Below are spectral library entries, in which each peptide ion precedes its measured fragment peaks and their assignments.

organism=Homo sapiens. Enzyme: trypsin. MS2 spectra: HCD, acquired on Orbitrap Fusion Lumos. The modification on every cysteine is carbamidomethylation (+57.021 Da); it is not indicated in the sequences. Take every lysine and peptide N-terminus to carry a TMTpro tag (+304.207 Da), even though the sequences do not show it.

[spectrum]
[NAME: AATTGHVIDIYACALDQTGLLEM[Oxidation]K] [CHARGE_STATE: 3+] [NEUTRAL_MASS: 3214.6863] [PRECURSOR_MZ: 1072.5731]
ProductMz, abundance, Ion
585.825, 1.00, b9^2
178.405, 0.74, 
422.235, 0.53, b6^2
471.769, 0.34, b7^2
642.367, 0.29, b10^2
178.412, 0.26, 
759.918, 0.19, b12^2+i
451.320, 0.19, y1
843.463, 0.16, b6
724.400, 0.16, b11^2+i
706.405, 0.16, b5
727.397, 0.16, y3
723.898, 0.15, b11^2
528.312, 0.15, b8^2
946.588, 0.14, y6-CH4SO
663.399, 0.14, y3-CH4SO
840.482, 0.13, y4
110.071, 0.12, Imm-H
942.531, 0.11, b7
776.483, 0.11, y4-CH4SO
759.417, 0.11, b12^2
598.355, 0.11, y2
534.357, 0.11, y2-CH4SO
619.409, 0.10, 
408.238, 0.10, 
1010.586, 0.10, y6
1170.641, 0.09, b9
839.933, 0.08, b13^2+i
1055.617, 0.08, b8
794.429, 0.08, 
829.445, 0.08, 
1283.723, 0.07, b10
875.453, 0.07, 
1047.637, 0.07, y7-CH4SO
1821.906, 0.07, 
628.370, 0.07, 
457.772, 0.06, 
588.313, 0.06, 
1111.631, 0.06, y7
989.007, 0.06, b16^2
1222.669, 0.06, y8-NH3
1290.722, 0.06, y9-CH4SO
793.928, 0.05, 
548.336, 0.05, b3
839.432, 0.05, b13^2
815.469, 0.05, a6
1354.719, 0.05, y9
585.323, 0.05, 
980.539, 0.04, 
710.402, 0.04, 
1467.804, 0.04, y10
953.562, 0.04, y5
305.214, 0.04, tag ion
447.287, 0.04, b2
929.508, 0.04, 
694.388, 0.04, 
587.813, 0.03, 
825.935, 0.03, 
1159.670, 0.03, 
644.352, 0.03, 
932.493, 0.03, 
890.570, 0.03, y5-CH4SO+i
1170.074, 0.03, 
1158.668, 0.03, 
766.476, 0.03, 
1387.766, 0.03, 
230.170, 0.03, 
376.251, 0.03, b1
1053.541, 0.03, 
1175.695, 0.03, y8-CH4SO
1446.790, 0.03, b11
889.567, 0.03, y5-CH4SO
1403.808, 0.03, y10-CH4SO
649.383, 0.03, b4
874.949, 0.03, b14^2
1156.076, 0.03, 
715.396, 0.03, 
1517.831, 0.02, b12
585.788, 0.02, 
1029.626, 0.02, 
1020.522, 0.02, 
642.827, 0.02, 
767.928, 0.02, 
1104.565, 0.02, 
1770.917, 0.02, 
998.519, 0.02, 
1405.805, 0.02, 
633.862, 0.02, 
395.138, 0.02, internal YAC
1124.064, 0.02, 
982.416, 0.02, 
651.378, 0.02, 
1239.698, 0.02, y8
345.158, 0.02, internal CAL
914.539, 0.02, a7
204.079, 0.02, 
1132.568, 0.02, 
376.288, 0.02, 
709.901, 0.02, 
433.270, 0.02, 
Confidence: 99%

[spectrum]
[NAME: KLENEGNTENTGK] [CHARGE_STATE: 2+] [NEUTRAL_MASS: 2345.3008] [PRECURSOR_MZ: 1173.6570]
ProductMz, abundance, Ion
178.404, 1.00, 
178.411, 0.68, 
1165.143, 0.09, precursor-NH3^2
737.518, 0.06, b1
1164.650, 0.05, precursor-H2O^2
508.341, 0.05, y2
1821.326, 0.05, 
723.431, 0.04, y4
929.197, 0.04, 
230.170, 0.04, 
609.387, 0.04, y3
979.644, 0.03, b3
889.009, 0.03, 
199.784, 0.03, 
1093.683, 0.03, b4
1222.720, 0.03, b5
1367.670, 0.03, y10
1124.584, 0.03, y8
305.214, 0.03, tag ion
451.319, 0.02, y1
1443.635, 0.02, 
1393.796, 0.02, b7
1738.488, 0.02, 
1496.708, 0.02, y11
1021.563, 0.02, 
1196.231, 0.02, 
1365.658, 0.02, 
152.056, 0.02, 
687.401, 0.02, 
358.963, 0.02, 
331.667, 0.02, 
266.449, 0.02, 
219.924, 0.02, 
510.509, 0.02, 
979.006, 0.02, 
310.898, 0.02, 
645.735, 0.02, 
447.814, 0.02, 
747.923, 0.02, b8^2
568.842, 0.02, 
191.333, 0.02, 
235.994, 0.02, 
456.581, 0.01, 
570.526, 0.01, 
125.428, 0.01, 
183.523, 0.01, 
233.179, 0.01, 
376.519, 0.01, 
143.187, 0.01, 
223.764, 0.01, 
211.939, 0.01, 
216.956, 0.01, 
180.686, 0.01, 
162.442, 0.01, 
188.377, 0.01, 
217.287, 0.01, 
151.687, 0.01, 
161.385, 0.01, 
149.860, 0.01, 
114.591, 0.01, 
142.734, 0.01, 
198.478, 0.01, 
161.070, 0.01, 
114.409, 0.01, 
138.513, 0.01, 
143.618, 0.01, 
Confidence: 99%